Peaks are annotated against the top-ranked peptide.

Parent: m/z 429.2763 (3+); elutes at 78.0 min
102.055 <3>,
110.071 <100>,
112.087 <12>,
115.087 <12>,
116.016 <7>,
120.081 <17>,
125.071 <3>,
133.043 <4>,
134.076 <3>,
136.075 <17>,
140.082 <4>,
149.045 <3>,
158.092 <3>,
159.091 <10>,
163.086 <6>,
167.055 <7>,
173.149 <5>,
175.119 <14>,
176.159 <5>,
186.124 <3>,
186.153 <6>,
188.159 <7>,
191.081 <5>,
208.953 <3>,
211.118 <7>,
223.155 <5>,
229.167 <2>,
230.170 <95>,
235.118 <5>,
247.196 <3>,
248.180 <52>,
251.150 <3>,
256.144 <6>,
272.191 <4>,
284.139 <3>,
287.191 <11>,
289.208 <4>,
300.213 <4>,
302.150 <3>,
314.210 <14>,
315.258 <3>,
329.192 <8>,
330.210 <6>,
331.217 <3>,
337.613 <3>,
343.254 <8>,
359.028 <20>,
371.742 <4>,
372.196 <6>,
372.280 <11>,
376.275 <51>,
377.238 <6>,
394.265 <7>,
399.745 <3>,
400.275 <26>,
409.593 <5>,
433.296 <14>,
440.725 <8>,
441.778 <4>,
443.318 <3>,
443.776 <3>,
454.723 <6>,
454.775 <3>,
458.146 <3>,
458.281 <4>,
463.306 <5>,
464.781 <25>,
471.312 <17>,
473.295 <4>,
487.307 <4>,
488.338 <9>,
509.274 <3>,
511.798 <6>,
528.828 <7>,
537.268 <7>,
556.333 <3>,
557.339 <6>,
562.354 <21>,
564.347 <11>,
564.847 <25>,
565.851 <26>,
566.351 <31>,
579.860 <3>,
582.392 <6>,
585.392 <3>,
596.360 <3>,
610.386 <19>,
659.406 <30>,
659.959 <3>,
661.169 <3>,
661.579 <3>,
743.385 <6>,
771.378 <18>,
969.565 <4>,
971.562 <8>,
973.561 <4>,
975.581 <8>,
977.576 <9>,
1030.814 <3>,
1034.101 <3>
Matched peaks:
y1: 376.275
y2: 562.354
y3: 659.406
y3^2: 330.210
y5^2: 443.776
b1: 287.191
b2: 400.275
b3: 471.312
b4^2: 314.210
y4-NH3^2: 399.745
b4-NH3: 610.386
a2: 372.280
a3: 443.318
immonium R-NH3: 112.087
immonium W: 159.091
cleaved tag: 230.170
Peptide: [TMT6plex]-GIARPWK[TMT6plex]
Est. probability: 0.99
Calculated monoisotopic mass: 1284.8072 Da; Precursor mass error: -0.1 ppm; Matched intensity: 32%; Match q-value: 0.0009; Source protein: Transcription termination factor 1 (Ttf1, Q62187); Protein's organism: Mus musculus; Observed mass: 1284.807 Da; Residues whose order the peaks leave open: none

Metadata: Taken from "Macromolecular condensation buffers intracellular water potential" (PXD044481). The sample was taken from Mus musculus. Lysis in urea, Lys-C/trypsin digestion, TMT10plex labelling, pooled, basic pH reverse-phase fractionation into 18 fractions, nanoLC-MS/MS on Q Exactive Plus, data-dependent acquisition. Sample details: material: primary lung fibroblasts; tmt channels: control, hypoosmotic, hyperosmotic, low temperature, high temperature (duplicates) mixed in one run. The proteins underwent trypsin digestion. Fragmentation technique: HCD.